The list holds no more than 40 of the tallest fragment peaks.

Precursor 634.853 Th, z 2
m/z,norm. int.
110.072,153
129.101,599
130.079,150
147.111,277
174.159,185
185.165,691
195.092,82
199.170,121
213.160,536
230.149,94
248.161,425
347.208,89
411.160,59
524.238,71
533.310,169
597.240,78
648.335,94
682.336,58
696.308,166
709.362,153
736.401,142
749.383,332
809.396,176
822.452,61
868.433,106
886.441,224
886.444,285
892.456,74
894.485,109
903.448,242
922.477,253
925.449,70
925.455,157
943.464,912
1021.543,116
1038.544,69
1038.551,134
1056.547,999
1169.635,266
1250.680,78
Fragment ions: 147.111 -> y1; 248.161 -> y2; 533.310 -> y4; 648.335 -> y5; 749.383 -> y6; 886.441 -> y7; 943.464 -> y8; 1056.547 -> y9; 1169.635 -> y10; 213.160 -> b2; 736.401 -> b7; 922.477 -> b8; 1021.543 -> b9; 129.101 -> y1-H2O; 230.149 -> y2-H2O; 868.433 -> y7-H2O; 925.455 -> y8-H2O; 1038.544 -> y9-H2O; 185.165 -> a2; 894.485 -> a8; 411.160 -> internal-GHTD; 110.072 -> H immonium
Top candidate: VLLGHTDWVTK
Estimated confidence: near certain
Other contenders: nothing close
Mods: none
Theoretical neutral mass: 1267.6925 Da
Intensity explained: 75%
Specificity: one end was not made by the enzyme
Residues whose order the peaks leave open: none

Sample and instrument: Protease: trypsin.